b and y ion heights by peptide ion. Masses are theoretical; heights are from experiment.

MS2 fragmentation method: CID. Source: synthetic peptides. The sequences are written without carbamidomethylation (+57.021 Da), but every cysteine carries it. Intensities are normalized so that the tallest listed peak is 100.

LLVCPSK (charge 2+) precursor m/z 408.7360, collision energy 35
147.113 1 y1
227.175 36 b2
234.145 1 y2
246.118 1 y4^2
295.652 3 y5^2
326.244 4 b3
331.198 4 y3
352.194 1 y6^2
486.274 2 b4
491.228 13 y4
583.327 1 b5
590.297 100 y5
670.359 1 b6
703.381 5 y6

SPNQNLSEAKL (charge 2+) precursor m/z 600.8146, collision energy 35
185.092 3 b2
260.197 22 y2
299.135 1 b3
331.234 49 y3
427.194 33 b4
451.751 2 y8^2
460.277 16 y4
508.772 30 y9^2
535.267 100 b10^2
541.237 9 b5
547.309 46 y5
557.299 38 y10^2
654.321 27 b6
660.393 17 y6
741.353 7 b7
774.436 37 y7
902.494 16 y8
941.432 44 b9
1016.537 16 y9
1069.527 10 b10
1113.590 1 y10

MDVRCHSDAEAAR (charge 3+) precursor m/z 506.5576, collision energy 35
159.100 2 y3^2
175.119 15 y1
246.156 5 y2
247.075 13 b2
259.140 4 y5^2
317.193 37 y3
331.641 3 b5^2
346.143 3 b3
360.170 15 y7^2
400.171 88 b6^2
428.699 29 y8^2
443.687 91 b7^2
446.236 47 y4
502.244 5 b4
508.714 1 y9^2
517.273 97 y5
536.719 33 b9^2
586.765 29 y10^2
601.240 37 b10^2
632.300 98 y6
636.299 76 y11^2
636.758 76 b11^2
662.275 10 b5
672.277 17 b12^2
693.813 94 y12^2
719.332 100 y7
799.334 20 b6
856.391 4 y8
886.366 2 b7
1016.421 1 y9
1072.430 1 b9
1272.510 1 b11

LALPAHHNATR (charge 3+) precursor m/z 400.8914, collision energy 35
175.119 1 y1
185.128 16 b2
231.127 1 y4^2
276.167 1 y2
298.213 8 b3
299.656 3 y5^2
302.184 2 b6^2
347.204 1 y3
368.186 4 y6^2
370.714 2 b7^2
395.265 3 b4
403.704 1 y7^2
427.735 1 b8^2
452.231 100 y8^2
461.247 1 y4
463.254 1 b9^2
466.302 1 b5
508.773 99 y9^2
513.778 1 b10^2
544.291 31 y10^2
598.306 1 y5
603.361 1 b6
735.365 1 y6
740.420 1 b7
806.402 1 y7
903.454 1 y8
925.500 1 b9

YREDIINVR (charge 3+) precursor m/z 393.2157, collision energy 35
175.119 7 y1
194.619 4 y3^2
225.111 1 b3^2
251.161 44 y4^2
274.187 11 y2
282.624 7 b4^2
307.703 2 y5^2
320.172 4 b2
339.166 38 b5^2
365.216 1 y6^2
388.230 100 y3
429.738 1 y7^2
449.214 3 b3
452.730 4 b7^2
501.314 58 y4
502.264 17 b8^2
507.788 1 y8^2
564.241 22 b4
614.398 1 y5
677.325 66 b5
729.425 1 y6
790.409 3 b6
904.452 1 b7

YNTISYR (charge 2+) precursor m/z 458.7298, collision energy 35
175.119 7 y1
278.114 73 b2
320.177 2 y5^2
338.182 9 y2
377.198 2 y6^2
379.161 24 b3
425.214 66 y3
492.245 8 b4
538.298 44 y4
579.277 3 b5
639.346 100 y5
742.341 3 b6
753.389 9 y6